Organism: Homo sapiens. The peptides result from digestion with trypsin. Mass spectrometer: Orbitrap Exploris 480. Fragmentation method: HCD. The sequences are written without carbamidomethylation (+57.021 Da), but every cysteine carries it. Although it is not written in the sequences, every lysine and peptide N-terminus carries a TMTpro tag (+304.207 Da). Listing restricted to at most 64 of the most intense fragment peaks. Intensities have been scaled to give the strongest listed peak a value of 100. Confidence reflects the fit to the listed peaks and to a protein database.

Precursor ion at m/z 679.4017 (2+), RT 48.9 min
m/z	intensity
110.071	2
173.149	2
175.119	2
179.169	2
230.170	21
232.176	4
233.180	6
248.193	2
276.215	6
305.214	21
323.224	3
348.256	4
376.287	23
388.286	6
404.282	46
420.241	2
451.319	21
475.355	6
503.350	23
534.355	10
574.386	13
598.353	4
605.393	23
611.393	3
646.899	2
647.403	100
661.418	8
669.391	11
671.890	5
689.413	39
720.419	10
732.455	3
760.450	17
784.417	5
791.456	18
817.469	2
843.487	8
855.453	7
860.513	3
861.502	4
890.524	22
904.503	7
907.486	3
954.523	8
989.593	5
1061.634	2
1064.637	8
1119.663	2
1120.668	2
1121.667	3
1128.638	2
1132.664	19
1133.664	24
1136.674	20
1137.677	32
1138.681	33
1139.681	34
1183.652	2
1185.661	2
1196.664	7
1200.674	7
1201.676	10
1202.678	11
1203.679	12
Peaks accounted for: 451.319 is y(1), 598.353 is y(2), 669.391 is y(3), 784.417 is y(4), 855.453 is y(5), 954.523 is y(6), 404.282 is b(1), 503.350 is b(2), 574.386 is b(3), 689.413 is b(4), 760.450 is b(5), 907.486 is b(6), 534.355 is y(2)-CH4SO, 605.393 is y(3)-CH4SO, 720.419 is y(4)-CH4SO, 791.456 is y(5)-CH4SO, 890.524 is y(6)-CH4SO, 843.487 is b(6)-CH4SO, 376.287 is a(1), 475.355 is a(2), 661.418 is a(4), 732.455 is a(5), 647.403 is precursor-CH4SO++, 305.214 is whole tag
Likeliest peptide: VVADAM(ox)K [secure]
Mods: oxidation on M6; Calculated mass: 1356.7932 Da; Explained intensity: 58%; Bond coverage: 6 of 6; Protein: Unconventional myosin-Id (MYO1D, O94832); Species: Homo sapiens; Residues the ladder does not order: none